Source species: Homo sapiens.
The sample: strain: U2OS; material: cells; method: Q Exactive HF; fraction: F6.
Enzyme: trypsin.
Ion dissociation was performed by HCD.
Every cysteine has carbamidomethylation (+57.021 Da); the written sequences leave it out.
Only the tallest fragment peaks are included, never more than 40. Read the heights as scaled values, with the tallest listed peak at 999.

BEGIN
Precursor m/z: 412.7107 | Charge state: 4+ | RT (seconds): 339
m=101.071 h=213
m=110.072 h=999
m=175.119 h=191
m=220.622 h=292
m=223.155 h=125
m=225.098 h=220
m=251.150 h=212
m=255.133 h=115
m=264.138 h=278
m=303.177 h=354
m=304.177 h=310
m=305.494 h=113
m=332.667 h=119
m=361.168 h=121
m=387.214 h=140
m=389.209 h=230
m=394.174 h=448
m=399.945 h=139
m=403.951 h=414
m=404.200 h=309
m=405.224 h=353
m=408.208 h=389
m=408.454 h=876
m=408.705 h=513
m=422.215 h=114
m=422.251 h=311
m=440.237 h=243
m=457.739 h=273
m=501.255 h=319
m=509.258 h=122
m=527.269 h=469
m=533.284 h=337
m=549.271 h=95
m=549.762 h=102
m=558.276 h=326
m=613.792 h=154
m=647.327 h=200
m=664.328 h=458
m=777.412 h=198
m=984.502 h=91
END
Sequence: RFTQNSHLHSHQR [99%]
Modifications: none
Molecular formula: C69H106N28O20
Backbone bonds with an ion: 11 of 12
Source protein: Zinc finger protein 224 (ZNF224, Q9NZL3)
Measured neutral mass: 1646.814 Da
Peak assignments: {"101.071": "Imm-Q", "110.072": "Imm-H", "175.119": "y1", "220.622": "y3(2+)", "223.155": "HL-CO internal", "225.098": "SH internal", "251.150": "HL internal", "255.133": "y4-H2O(2+)", "264.138": "y4(2+)", "303.177": "y2", "304.177": "b2", "305.494": "y7(3+)", "332.667": "y5(2+)", "387.214": "b3-H2O", "389.209": "y6(2+)", "405.224": "b3", "408.208": "prec-H2O(4+)", "408.454": "prec-NH3(4+)", "408.705": "prec-NH3(4+) M+1", "440.237": "y3", "457.739": "y7(2+)", "501.255": "y8(2+)", "509.258": "y4-H2O", "527.269": "y4", "533.284": "b4", "549.271": "y9-H2O(2+)", "549.762": "y9-NH3(2+)", "558.276": "y9(2+)", "613.792": "y10-NH3(2+)", "647.327": "b5", "664.328": "y5", "777.412": "y6", "984.502": "b8"}